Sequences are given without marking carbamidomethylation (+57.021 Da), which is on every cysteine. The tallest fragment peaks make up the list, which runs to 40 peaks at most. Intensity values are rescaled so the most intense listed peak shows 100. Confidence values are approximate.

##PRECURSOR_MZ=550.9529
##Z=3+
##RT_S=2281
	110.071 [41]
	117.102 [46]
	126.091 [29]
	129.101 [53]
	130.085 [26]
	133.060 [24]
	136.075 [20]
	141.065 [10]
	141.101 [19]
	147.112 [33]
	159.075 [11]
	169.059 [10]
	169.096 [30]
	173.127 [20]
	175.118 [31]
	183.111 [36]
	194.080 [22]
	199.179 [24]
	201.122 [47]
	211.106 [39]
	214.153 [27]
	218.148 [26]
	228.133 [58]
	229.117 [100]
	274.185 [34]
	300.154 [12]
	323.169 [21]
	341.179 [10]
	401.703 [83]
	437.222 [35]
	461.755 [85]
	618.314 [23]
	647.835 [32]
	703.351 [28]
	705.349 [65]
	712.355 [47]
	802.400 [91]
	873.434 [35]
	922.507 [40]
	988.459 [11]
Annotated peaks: 147.112 = y1 | 218.148 = y2 | 922.507 = y9 | 461.755 = y9++ | 647.835 = y13++ | 712.355 = y14++ | 228.133 = b2 | 129.101 = y1-H2O | 130.085 = y1-NH3 | 201.122 = y2-NH3 | 703.351 = y14-H2O++ | 211.106 = b2-NH3 | 110.071 = immonium H
Best match: VQEGTVDPATHNALAK
Confidence: strong
Molecular formula: C70H115N21O25; Calculated mass: 1649.8373 Da; Error: -0.3 ppm; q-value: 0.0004; Neutral mass: 1649.837 Da

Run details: The sample material stems from Brugia malayi. Conditions of this sample: material: whole worms; time: adult female; treatment: PNGase F deglycosylation in 18O water; extract: total tryptic peptides (no enrichment). Cleavage enzyme: trypsin. MS2 spectra: HCD, acquired on Q Exactive.